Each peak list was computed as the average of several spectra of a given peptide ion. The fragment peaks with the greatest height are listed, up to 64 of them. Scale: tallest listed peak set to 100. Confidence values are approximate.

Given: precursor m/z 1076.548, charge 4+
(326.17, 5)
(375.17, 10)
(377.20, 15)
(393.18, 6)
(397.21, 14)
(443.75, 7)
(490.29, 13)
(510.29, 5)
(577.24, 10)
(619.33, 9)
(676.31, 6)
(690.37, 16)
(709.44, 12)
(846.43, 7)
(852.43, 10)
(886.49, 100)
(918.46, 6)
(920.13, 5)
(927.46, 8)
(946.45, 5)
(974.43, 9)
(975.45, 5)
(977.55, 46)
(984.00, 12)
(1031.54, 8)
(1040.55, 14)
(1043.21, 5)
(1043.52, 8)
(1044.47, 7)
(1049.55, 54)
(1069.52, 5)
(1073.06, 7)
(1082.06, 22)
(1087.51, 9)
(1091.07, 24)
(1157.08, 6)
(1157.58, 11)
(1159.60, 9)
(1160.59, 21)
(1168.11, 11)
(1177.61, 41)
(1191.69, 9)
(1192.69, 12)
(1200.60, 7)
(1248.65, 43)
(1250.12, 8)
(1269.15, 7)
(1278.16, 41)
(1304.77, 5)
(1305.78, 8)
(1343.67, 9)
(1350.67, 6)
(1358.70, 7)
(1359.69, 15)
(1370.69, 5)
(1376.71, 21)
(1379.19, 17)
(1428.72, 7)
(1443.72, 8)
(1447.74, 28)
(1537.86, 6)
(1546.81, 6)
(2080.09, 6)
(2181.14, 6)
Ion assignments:
- y3+, 377.20
- y4+, 490.29
- y5+, 619.33
- y6+, 690.37
- y8+, 886.49
- y8++, 443.75
- y9+, 1049.55
- y10+, 1177.61
- y11+, 1248.65
- y12+, 1376.71
- y13+, 1447.74
- y14+, 1546.81
- b9+, 974.43
- b10+, 1087.51
- b11+, 1200.60
- b13+, 1443.72
- b17++, 927.46
- b18++, 984.00
- b19+, 2080.09
- b19++, 1040.55
- b20+, 2181.14
- b20++, 1091.07
- b22++, 1168.11
- b24++, 1278.16
- b24+++, 852.43
- b25++, 1343.67
- b26++, 1379.19
- b27++, 1428.72
- y9-H2O+, 1031.54
- y10-H2O+, 1159.60
- y10-NH3+, 1160.59
- y12-H2O+, 1358.70
- y12-NH3+, 1359.69
- b3-H2O+, 326.17
- b4-H2O+, 397.21
- b17-H2O++, 918.46
- b20-H2O++, 1082.06
- b24-H2O++, 1269.15
- a9+, 946.45
- internal PGYG, 375.17
- internal PVAEI, 510.29
- internal PGYGMA, 577.24
First choice: EITAEETAELLKN[+0.9840]SHSVIITPGYGMAVAQAQYPVAEITEK
Confidence: 0.99
Mods: deamidation on N13
Elemental formula: C190H304N46O65S
From protein: NAD(P) transhydrogenase subunit beta (pntB, P0AB67)
Position in protein: 293-332
Order not fixed by the main ion series: E1-E9, K12-N13, S14-V17, P21-G22, Y23-G24, P33-V34, T38-K40

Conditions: The sample was taken from Escherichia coli. The data were collected using HCD fragmentation.